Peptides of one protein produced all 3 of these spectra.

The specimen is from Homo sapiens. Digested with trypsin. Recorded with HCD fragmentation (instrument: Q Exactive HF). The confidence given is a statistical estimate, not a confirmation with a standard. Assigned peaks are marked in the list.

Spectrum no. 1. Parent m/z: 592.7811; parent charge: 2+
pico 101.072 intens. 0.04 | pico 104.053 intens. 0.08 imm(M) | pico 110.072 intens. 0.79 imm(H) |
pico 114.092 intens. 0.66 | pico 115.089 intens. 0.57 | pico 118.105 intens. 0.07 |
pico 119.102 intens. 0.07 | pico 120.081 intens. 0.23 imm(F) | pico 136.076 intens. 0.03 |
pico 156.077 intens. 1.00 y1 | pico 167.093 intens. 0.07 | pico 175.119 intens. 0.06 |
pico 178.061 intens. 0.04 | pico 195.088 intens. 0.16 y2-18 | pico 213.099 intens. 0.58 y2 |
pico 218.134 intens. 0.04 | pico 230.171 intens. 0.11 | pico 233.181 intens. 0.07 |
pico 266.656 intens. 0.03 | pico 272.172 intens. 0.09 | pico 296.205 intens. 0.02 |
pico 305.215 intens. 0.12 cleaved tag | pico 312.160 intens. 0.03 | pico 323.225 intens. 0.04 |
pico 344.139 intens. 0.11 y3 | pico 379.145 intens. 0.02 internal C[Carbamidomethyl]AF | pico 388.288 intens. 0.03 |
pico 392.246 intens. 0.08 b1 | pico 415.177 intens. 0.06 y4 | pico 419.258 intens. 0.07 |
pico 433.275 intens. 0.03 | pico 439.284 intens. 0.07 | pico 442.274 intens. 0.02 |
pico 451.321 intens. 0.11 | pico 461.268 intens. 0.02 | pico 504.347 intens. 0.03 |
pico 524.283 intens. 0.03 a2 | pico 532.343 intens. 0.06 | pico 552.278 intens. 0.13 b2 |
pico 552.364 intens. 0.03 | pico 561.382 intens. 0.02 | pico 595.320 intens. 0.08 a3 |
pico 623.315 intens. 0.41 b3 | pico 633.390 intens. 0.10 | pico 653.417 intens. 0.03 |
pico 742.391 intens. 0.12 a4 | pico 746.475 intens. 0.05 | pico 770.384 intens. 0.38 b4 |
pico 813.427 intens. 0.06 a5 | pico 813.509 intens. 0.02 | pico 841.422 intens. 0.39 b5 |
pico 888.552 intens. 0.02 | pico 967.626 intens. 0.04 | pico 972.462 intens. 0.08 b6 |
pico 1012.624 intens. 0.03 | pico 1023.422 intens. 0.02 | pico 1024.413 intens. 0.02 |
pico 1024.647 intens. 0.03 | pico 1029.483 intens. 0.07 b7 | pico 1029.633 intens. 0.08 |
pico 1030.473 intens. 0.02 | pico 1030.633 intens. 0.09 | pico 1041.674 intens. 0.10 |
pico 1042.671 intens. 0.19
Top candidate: [TMTpro]-SC[Carbamidomethyl]AFAMGH
Assignment confidence: firm

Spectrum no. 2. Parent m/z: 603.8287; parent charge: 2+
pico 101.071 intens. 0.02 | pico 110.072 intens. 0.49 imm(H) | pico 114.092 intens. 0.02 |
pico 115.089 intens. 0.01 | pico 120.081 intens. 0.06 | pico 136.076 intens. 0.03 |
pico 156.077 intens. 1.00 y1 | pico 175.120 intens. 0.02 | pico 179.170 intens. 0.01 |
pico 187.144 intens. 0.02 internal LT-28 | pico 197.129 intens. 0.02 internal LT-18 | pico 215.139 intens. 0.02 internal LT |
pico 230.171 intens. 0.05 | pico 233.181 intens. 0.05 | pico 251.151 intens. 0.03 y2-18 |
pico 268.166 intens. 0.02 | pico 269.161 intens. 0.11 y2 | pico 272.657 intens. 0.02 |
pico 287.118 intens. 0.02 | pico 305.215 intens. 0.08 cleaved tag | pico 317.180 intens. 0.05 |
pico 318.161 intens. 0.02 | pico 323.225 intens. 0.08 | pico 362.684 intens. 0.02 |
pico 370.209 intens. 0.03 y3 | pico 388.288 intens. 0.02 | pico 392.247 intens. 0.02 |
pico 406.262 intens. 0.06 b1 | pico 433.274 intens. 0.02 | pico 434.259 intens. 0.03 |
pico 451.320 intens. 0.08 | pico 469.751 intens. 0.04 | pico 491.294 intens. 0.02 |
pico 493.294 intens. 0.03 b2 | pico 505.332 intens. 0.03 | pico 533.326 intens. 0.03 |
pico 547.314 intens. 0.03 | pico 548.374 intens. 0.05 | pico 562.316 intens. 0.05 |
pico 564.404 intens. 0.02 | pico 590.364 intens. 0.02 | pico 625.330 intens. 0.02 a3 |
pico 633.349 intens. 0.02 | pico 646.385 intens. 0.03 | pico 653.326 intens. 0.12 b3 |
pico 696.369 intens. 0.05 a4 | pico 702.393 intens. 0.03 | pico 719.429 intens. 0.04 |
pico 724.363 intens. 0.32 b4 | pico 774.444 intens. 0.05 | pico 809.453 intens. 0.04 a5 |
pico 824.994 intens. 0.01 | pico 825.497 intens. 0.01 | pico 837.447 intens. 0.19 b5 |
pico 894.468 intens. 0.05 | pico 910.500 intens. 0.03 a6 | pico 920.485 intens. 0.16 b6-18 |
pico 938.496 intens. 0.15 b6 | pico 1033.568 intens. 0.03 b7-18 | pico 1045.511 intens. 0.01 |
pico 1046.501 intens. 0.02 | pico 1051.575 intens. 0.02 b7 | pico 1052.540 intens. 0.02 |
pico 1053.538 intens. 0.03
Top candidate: [TMTpro]-TSC[Carbamidomethyl]ALTIH
Assignment confidence: firm

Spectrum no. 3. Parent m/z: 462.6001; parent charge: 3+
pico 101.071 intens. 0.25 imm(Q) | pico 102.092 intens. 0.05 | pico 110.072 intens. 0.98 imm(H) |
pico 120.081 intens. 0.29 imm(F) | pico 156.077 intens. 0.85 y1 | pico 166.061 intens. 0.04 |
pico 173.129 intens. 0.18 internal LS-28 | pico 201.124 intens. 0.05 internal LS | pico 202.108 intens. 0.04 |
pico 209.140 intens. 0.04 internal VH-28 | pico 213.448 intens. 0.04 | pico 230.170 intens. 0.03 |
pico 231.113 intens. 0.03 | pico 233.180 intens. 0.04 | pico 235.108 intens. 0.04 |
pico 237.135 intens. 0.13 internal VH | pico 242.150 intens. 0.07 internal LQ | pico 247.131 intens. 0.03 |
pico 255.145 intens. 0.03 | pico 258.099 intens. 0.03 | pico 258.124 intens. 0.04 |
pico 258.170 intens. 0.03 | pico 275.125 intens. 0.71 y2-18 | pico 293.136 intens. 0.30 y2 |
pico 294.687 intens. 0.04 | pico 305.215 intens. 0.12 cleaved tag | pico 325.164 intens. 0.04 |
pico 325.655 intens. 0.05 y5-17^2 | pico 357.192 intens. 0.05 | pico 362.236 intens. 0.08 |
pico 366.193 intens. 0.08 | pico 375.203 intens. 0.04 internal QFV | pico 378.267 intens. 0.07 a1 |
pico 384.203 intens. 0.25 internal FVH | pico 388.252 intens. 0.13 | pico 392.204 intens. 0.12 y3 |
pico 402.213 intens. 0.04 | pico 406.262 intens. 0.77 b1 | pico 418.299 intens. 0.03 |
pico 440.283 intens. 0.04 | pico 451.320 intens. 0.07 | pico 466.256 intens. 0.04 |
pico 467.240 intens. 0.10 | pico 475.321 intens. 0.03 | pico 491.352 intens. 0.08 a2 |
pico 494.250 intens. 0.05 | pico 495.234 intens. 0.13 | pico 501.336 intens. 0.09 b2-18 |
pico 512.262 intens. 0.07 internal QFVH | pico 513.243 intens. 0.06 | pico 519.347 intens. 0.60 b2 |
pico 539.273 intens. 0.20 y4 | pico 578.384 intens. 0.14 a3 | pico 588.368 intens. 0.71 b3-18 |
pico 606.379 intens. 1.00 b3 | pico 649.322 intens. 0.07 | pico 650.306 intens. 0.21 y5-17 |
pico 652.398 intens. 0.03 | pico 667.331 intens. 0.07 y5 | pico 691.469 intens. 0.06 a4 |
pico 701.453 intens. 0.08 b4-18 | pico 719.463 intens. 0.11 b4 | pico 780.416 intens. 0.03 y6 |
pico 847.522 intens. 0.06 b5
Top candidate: [TMTpro]-TLSLQFVHH
Assignment confidence: firm

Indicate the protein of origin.
Proteasome adapter and scaffold protein ECM29 (ECPAS, Q5VYK3).